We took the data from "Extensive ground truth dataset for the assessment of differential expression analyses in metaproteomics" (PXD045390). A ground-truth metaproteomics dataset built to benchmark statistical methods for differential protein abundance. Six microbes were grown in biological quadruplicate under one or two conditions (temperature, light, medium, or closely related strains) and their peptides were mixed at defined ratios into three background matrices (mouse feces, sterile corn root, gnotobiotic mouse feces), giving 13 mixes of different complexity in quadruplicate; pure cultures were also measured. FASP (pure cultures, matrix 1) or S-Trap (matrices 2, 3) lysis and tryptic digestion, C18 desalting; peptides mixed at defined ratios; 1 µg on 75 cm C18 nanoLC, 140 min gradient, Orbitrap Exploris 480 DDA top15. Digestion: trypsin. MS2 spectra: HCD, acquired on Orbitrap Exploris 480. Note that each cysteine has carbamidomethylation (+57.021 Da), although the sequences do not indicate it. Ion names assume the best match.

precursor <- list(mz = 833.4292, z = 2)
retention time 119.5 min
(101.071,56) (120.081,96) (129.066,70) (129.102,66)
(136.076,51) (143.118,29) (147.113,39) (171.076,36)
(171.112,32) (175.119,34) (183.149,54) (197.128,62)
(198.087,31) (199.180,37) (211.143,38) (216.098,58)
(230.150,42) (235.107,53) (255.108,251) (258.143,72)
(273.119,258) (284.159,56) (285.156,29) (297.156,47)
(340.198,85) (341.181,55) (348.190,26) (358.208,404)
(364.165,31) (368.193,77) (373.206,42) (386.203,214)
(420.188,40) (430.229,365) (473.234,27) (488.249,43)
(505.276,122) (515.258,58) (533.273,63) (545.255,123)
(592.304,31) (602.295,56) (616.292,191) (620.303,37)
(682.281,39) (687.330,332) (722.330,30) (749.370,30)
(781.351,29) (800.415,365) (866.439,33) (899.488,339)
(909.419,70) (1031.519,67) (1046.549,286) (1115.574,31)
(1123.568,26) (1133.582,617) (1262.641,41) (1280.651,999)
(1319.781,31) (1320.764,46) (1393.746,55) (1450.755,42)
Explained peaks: {"147.113": "y1 +K", "373.206": "y3 +PE", "430.229": "y4 +G", "545.255": "y5 +D", "616.292": "y6 +A", "687.330": "y7 +A", "800.415": "y8 +L", "899.488": "y9 +V", "1046.549": "y10 +F", "1133.582": "y11 +S", "1280.651": "y12 +F", "1393.746": "y13 +I", "1450.755": "y14 +G", "129.066": "b2 +GA", "216.098": "b3 +S", "273.119": "b4 +G", "386.203": "b5 +I", "533.273": "b6 +F", "620.303": "b7 +S", "866.439": "b9 +FV", "129.102": "y1-H2O", "258.143": "y2-H2O", "1115.574": "y11-H2O", "1262.641": "y12-H2O", "198.087": "b3-H2O", "255.108": "b4-H2O", "368.193": "b5-H2O", "515.258": "b6-H2O", "602.295": "b7-H2O", "101.071": "a2", "358.208": "a5", "505.276": "a6", "592.304": "a7", "143.118": "int. GI-CO", "171.112": "int. GI", "235.107": "int. FS", "348.190": "int. IFS", "120.081": "imm. F"}
Sequence: GASGIFSFVLAADGPEK, secure, 99%
Molecular formula: C76H116N18O24
Theoretical neutral mass: 1664.8410 Da
Precursor error: +1.7 ppm
Backbone bonds with an ion: 14 of 16
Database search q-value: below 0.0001
Precursor neutral mass: 1664.844 Da